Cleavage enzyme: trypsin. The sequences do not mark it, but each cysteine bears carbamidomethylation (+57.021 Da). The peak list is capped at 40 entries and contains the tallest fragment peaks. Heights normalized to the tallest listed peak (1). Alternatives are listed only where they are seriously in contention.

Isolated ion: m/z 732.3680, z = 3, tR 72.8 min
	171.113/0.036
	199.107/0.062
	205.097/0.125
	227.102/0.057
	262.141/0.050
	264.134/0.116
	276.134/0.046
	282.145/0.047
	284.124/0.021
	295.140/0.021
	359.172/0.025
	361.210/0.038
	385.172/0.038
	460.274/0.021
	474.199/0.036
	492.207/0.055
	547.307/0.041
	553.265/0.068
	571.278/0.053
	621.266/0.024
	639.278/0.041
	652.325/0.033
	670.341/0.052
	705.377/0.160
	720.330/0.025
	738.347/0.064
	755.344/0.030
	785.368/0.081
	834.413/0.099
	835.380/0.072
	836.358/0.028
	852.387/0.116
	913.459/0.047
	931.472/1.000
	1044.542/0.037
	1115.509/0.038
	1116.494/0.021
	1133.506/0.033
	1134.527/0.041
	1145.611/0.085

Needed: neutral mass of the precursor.
2194.082 Da, found by subtracting 1.00728 from the m/z and multiplying the difference by 3.

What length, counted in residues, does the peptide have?
Its length is 21 residues.

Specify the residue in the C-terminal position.
K (lysine).

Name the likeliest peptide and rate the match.
FGATDFVNPTTLPEGTSVVDK, probability 99%

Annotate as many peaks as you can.
int. PT-CO at 171.113, int. PT at 199.107, b2 at 205.097, int. PE at 227.102, y2 at 262.141, b3 at 276.134, int. PEG at 284.124, b4-H2O at 359.172, y3 at 361.210, int. PEGT at 385.172, y4 at 460.274, b5-H2O at 474.199, b5 at 492.207, y5 at 547.307, b6-H2O at 621.266, b6 at 639.278, y7 at 705.377, b7-H2O at 720.330, b7 at 738.347, y8 at 834.413, b8 at 852.387, y9-H2O at 913.459, y9 at 931.472, y10 at 1044.542, y11 at 1145.611

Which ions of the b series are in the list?
b2, b3, b5, b6, b7 and b8.

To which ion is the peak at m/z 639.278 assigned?
mz=639.278; ion=b6; description=the first 6 residues (FGATDF), charge 1+